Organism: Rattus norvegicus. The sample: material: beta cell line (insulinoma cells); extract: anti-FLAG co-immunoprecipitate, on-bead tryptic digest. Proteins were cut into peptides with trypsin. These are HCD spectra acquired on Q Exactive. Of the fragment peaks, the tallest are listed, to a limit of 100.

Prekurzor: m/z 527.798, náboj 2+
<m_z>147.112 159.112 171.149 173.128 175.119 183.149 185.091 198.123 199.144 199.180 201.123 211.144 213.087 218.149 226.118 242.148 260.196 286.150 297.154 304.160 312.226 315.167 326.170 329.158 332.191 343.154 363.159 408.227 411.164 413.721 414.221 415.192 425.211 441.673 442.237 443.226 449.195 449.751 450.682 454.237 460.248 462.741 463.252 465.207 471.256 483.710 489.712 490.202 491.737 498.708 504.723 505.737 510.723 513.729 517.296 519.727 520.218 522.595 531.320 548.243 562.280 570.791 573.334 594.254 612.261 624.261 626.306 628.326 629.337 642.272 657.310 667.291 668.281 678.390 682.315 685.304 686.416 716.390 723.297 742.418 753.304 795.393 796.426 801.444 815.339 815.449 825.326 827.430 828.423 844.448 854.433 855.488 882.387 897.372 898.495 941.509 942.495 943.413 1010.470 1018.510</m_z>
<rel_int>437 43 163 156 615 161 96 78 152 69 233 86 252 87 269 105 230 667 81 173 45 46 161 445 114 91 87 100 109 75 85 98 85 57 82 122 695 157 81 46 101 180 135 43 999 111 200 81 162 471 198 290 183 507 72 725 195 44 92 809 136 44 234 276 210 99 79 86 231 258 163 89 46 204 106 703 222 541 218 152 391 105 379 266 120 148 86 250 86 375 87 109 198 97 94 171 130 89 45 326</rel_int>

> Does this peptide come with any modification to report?
None.

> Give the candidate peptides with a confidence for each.
#1 LPQAQQELK | very strong

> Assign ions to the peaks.
147.11 -> y1, 183.15 -> a2, 211.14 -> b2, 260.20 -> y2, 413.72 -> y7-H2O++, 462.74 -> y8-NH3++, 471.26 -> y8++, 517.30 -> y4, 628.33 -> y5-NH3, 716.39 -> y6, 795.39 -> b7, 827.43 -> y7-NH3, 844.45 -> y7, 941.51 -> y8

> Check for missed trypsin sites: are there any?
No, none.

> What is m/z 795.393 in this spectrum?
Peak at m/z 795.393, assigned b7: the first 7 residues (LPQAQQE), charge 1+.